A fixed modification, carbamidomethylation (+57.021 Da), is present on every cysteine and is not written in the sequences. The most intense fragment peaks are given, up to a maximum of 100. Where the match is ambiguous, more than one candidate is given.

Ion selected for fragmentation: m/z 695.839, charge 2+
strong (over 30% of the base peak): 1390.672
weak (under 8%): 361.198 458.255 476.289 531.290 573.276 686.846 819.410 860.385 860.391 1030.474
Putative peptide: FGRPDATDEQVR
How sure: 0.90
Elemental formula: C58H91N19O21; Monoisotopic mass: 1389.6637 Da; Bonds covered: 4 of 11; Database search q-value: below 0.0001; Protein: Multidrug/protein/lipid ABC transporter family, ATP-binding and permease protein (CCNA_03383, A0A0H3CD50); Residues: 472-483; Species: Caulobacter vibrioides; Neutral mass: 1389.663 Da; Stretches of unproven order: F1-R3, A6-D8, E9-R12
Peak assignments:
361.198 → b3
458.255 → b4
531.290 → y4
573.276 → b5
686.846 → parent-H2O^2
860.391 → b8
1030.474 → y9
1390.672 → parent

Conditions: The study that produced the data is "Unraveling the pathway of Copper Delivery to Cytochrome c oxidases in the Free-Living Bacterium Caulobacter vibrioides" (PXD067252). Organism(s): Caulobacter vibrioides NA1000. The sample: strain: NA1000; material: whole cells. Proteins were cut into peptides with trypsin. MS/MS acquired on timsTOF Pro.